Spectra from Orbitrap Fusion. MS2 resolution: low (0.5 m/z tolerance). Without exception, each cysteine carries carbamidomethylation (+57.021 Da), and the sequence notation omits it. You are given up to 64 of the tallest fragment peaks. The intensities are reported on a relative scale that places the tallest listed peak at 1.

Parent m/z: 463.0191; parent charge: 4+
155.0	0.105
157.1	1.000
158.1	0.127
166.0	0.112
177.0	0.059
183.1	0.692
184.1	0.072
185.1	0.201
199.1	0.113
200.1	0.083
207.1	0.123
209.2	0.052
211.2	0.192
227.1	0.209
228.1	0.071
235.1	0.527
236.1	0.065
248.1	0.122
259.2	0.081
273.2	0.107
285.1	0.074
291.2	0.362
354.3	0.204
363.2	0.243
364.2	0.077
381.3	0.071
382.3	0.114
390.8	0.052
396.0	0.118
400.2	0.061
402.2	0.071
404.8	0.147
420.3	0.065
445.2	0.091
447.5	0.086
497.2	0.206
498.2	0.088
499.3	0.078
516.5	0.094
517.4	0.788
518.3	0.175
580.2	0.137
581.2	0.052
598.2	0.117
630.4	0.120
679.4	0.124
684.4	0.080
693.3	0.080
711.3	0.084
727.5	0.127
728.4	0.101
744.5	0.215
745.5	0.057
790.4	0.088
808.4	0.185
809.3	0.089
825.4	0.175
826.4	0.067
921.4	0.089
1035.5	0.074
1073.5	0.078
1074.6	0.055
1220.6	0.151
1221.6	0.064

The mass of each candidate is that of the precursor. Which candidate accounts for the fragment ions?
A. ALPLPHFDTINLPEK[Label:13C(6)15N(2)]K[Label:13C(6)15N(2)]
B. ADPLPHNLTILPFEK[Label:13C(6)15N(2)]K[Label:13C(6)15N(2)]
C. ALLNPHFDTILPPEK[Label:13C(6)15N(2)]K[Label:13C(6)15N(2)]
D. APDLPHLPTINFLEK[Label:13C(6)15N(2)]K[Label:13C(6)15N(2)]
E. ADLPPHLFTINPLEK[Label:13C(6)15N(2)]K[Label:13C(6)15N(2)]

Selected: A, ALPLPHFDTINLPEK[Label:13C(6)15N(2)]K[Label:13C(6)15N(2)]. b and y ions that find a matching peak: 14 for A, 4 for B, 11 for C, 5 for D and 8 for E.

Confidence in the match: very strong, 99%
Peak assignments:
| m/z | ion |
|---|---|
| 155.0 | y1 |
| 291.2 | y2 |
| 420.3 | y3 |
| 517.4 | y4 |
| 259.2 | y4 2+ |
| 630.4 | y5 |
| 744.5 | y6 |
| 1073.5 | y9 |
| 1220.6 | y10 |
| 679.4 | y11 2+ |
| 185.1 | b2 |
| 497.2 | b9 2+ |
| 273.2 | y2-H2O |
| 402.2 | y3-H2O |
| 157.1 | a2 |
| 518.3 | y4 isotope |
| 745.5 | y6 isotope |
| 1074.6 | y9 isotope |
| 1221.6 | y10 isotope |